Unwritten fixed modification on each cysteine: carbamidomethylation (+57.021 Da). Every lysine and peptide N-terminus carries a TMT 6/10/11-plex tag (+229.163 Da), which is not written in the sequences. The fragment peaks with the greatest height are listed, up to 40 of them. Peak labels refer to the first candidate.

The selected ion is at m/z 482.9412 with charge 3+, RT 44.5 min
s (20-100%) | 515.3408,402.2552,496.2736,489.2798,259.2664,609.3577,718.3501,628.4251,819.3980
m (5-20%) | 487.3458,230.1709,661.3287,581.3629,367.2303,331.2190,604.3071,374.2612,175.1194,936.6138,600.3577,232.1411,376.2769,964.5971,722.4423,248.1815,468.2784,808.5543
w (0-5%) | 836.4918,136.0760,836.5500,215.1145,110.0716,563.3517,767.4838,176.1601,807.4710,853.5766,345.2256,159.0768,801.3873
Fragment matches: 175.1194 y1+; 232.1411 y2+; 345.2256 y3+; 489.2798 y5+; 604.3071 y6+; 661.3287 y7+; 718.3501 y8+; 819.3980 y9+; 331.2190 b1+; 402.2552 b2+; 515.3408 b3+; 628.4251 b4+; 215.1145 y2-NH3+; 801.3873 y9-H2O+; 374.2612 a2+; 487.3458 a3+; 159.0768 TG internal; 230.1709 whole tag
Proposed sequence: TAIITGGDSGIGR, probability 98%
PTMs: only the fixed ones
Elemental formula: C58[13C]4H108N17[15N]O21
Calculated mass: 1445.8041 Da
Precursor error: -1.6 ppm
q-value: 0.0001
Protein match: Uncharacterized oxidoreductase YhxC (yhxC, P40397)
Residues whose order the peaks leave open: S9-G10

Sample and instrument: Species sampled: Bacillus subtilis PY79. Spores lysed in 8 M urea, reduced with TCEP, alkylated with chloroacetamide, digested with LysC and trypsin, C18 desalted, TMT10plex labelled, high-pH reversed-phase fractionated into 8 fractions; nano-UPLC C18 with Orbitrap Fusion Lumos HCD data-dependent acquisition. Protein cleavage by trypsin.